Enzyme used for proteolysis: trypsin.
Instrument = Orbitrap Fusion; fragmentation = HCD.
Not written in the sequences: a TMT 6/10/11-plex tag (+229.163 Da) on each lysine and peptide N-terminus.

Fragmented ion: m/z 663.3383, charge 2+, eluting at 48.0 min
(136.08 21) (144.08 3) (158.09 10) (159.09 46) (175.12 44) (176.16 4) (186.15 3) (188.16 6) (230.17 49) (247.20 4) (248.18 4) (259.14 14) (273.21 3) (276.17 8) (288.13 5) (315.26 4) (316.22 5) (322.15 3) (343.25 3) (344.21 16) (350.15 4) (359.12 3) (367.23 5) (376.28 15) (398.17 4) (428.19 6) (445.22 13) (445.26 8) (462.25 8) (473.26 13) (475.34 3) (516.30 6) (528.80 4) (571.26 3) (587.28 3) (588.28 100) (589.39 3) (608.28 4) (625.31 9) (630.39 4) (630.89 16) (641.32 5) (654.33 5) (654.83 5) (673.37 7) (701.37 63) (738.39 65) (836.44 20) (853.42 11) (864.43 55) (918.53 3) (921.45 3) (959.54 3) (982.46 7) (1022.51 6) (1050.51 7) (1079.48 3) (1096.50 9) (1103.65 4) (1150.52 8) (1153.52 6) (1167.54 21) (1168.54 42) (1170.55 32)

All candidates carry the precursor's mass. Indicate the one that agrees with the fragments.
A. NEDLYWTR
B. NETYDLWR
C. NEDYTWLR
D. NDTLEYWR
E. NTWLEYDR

A.

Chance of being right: 99%
Ion assignments:
mz,ion
136.08,immonium Y
158.09,y1-NH3
159.09,immonium W
175.12,y1
230.17,tag ion
259.14,y2-NH3
276.17,y2
288.13,internal-WT
316.22,a1
322.15,internal-YW-CO
344.21,b1
350.15,internal-YW
445.22,y3-NH3
445.26,a2
462.25,y3
473.26,b2
571.26,b3-NH3
588.28,b3
608.28,y4-NH3
625.31,y4
654.33,prec-H2O^2
654.83,prec-NH3^2
673.37,a4
701.37,b4
738.39,y5
836.44,a5
853.42,y6
864.43,b5
982.46,y7
1022.51,a6
1050.51,b6